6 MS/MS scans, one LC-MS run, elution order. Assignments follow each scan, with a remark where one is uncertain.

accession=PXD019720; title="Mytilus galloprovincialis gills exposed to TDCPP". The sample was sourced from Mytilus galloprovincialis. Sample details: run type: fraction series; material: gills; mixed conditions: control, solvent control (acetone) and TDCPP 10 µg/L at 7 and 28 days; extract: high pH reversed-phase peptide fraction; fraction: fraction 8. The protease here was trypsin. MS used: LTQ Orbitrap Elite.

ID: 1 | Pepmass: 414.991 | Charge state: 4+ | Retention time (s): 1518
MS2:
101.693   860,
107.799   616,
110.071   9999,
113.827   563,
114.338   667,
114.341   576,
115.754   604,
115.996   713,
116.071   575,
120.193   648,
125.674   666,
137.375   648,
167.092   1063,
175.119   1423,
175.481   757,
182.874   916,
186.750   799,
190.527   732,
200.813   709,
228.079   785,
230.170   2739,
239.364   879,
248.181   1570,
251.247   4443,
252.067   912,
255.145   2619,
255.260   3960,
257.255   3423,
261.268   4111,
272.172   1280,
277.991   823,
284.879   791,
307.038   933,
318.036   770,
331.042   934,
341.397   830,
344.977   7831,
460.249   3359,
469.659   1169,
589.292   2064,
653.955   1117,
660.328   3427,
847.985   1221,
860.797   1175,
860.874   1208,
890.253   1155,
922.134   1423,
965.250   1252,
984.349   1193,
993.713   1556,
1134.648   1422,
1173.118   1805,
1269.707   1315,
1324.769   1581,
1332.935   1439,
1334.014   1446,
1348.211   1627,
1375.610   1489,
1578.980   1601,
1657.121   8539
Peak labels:
mz,ion
175.119,y1 +R
272.172,y2 +P
460.249,y4 +ST
589.292,y5 +E
660.328,y6 +A
255.145,y2-17
110.071,immonium H
230.170,tag ion
Hits:
#1 (tmt)-K(tmt)SVHSAESTPR [90%]

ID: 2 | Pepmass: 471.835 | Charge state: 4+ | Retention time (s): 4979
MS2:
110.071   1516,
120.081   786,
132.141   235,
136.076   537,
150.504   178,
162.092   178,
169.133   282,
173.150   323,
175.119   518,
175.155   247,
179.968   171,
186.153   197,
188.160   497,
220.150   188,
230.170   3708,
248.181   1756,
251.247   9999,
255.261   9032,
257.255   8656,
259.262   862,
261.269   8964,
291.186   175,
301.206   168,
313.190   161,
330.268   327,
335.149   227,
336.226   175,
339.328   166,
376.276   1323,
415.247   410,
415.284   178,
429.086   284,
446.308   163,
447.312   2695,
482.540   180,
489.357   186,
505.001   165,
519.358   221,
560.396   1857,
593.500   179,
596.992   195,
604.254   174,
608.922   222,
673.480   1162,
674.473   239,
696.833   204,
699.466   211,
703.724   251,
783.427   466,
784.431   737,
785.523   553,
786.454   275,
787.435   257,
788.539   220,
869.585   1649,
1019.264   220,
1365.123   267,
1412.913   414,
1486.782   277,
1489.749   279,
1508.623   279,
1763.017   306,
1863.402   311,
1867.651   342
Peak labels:
mz,ion
376.276,y1 +K(tmt)
447.312,y2 +A
560.396,y3 +I
673.480,y4 +L
301.206,b1 +(tmt)-A
230.170,tag ion
Hits:
#1 (tmt)-AK(tmt)K(tmt)PVLIAK(tmt) [90%]

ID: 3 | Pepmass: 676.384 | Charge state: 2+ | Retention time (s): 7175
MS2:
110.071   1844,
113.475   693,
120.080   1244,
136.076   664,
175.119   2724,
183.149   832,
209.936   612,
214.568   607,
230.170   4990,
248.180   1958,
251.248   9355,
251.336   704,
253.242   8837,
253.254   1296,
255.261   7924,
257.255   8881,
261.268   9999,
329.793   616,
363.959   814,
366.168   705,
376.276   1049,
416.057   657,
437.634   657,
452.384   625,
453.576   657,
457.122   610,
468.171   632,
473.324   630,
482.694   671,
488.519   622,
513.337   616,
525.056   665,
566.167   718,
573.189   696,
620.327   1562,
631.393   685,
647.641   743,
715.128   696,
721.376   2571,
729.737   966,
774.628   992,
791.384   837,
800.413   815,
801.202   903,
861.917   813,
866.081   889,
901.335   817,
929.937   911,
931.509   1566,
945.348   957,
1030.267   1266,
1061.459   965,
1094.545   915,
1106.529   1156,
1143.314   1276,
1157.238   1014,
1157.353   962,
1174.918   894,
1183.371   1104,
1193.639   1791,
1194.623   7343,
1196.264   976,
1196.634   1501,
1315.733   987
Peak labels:
mz,ion
175.119,y1 +R
631.393,y5
620.327,b4
721.376,b5 +T
931.509,b7 +PI
800.413,b6-18
120.080,immonium F
230.170,tag ion
Hits:
#1 (tmt)-MTSATPIFVR [65%]
#2 anything else [35%]

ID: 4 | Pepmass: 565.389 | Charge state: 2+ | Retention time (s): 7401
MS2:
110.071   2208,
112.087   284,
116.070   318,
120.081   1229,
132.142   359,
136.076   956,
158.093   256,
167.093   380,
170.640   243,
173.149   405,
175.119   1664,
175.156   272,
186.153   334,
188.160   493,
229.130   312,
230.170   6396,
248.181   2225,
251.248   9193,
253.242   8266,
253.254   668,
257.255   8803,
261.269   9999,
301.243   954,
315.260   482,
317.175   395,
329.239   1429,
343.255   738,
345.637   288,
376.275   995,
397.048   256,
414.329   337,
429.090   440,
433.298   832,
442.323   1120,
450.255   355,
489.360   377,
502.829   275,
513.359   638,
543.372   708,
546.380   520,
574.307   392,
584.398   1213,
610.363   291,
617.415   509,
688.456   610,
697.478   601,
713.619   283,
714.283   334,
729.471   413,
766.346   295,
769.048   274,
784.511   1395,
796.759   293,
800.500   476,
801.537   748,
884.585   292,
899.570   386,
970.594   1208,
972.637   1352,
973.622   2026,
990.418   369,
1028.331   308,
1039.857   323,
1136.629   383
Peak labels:
mz,ion
376.275,y1 +K(tmt)
433.298,y2 +G
546.380,y3 +I
617.415,y4 +A
688.456,y5 +A
801.537,y6 +L
329.239,b1 +(tmt)-V
442.323,b2 +L
513.359,b3 +A
584.398,b4 +A
697.478,b5 +I
784.511,y6-17
301.243,a1
414.329,a2
230.170,tag ion
Hits:
#1 (tmt)-VLAAIGK(tmt) [90%]

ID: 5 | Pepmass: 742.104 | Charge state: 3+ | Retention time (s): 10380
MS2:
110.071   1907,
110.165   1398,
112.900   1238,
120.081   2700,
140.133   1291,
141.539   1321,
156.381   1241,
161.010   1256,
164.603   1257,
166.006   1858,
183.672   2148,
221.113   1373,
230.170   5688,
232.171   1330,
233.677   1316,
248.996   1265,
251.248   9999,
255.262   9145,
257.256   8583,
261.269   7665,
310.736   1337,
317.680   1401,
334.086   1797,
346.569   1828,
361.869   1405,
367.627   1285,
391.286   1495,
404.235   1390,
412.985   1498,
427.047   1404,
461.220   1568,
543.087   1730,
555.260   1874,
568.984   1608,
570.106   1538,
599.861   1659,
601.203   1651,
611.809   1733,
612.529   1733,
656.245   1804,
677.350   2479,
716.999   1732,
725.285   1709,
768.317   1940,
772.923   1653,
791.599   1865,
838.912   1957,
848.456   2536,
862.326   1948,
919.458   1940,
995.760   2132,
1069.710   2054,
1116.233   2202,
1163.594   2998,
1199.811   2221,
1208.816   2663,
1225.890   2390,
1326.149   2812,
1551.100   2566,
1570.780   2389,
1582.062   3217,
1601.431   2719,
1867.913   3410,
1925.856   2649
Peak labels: no ion series assigned
Hits: no peptide assigned

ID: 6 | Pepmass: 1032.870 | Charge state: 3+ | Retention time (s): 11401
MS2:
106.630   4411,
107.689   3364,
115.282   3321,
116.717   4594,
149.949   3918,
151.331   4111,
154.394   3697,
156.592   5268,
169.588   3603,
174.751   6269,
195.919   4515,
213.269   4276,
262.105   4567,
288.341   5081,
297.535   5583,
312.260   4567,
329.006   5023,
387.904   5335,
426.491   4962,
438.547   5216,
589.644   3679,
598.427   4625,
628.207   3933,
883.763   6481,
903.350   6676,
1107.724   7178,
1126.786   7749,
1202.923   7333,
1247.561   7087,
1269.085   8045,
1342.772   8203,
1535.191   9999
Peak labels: no ion series assigned
Hits: not identified